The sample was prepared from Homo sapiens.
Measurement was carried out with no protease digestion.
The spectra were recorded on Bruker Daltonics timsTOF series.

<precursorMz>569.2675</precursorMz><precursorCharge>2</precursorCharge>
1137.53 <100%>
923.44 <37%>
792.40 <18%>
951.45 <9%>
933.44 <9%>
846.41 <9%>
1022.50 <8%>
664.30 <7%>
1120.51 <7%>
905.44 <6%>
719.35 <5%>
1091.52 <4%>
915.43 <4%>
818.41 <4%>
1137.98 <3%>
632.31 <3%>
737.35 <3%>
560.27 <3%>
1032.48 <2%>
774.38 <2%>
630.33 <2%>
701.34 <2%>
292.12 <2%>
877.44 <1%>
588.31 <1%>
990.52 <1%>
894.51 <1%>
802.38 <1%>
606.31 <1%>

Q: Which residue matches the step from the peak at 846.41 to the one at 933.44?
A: The step is 87.03; serine (S) has residue mass 87.03 and matches it.

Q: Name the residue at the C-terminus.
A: Residue: tryptophan (W).

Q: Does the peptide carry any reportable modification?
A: No reportable modification.

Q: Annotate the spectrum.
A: 292.12 -> y2 +SW; 664.30 -> y5 +RSE; 792.40 -> y6 +K; 923.44 -> y7 +M; 1022.50 -> y8 +V; 630.33 -> b5; 846.41 -> b7 +SE; 933.44 -> b8 +S; 774.38 -> y6-18; 915.43 -> b8-18; 818.41 -> a7; 905.44 -> a8; 560.27 -> p-18^2; 1137.53 -> p

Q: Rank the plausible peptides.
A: DVMKRSESW (confidence 99%)

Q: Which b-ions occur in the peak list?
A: b5, b7 and b8.

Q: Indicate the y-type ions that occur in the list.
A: y2, y5, y6, y7 and y8.

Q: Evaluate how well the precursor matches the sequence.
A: Using the theoretical m/z of 569.2715, one obtains an error of -7.0 ppm.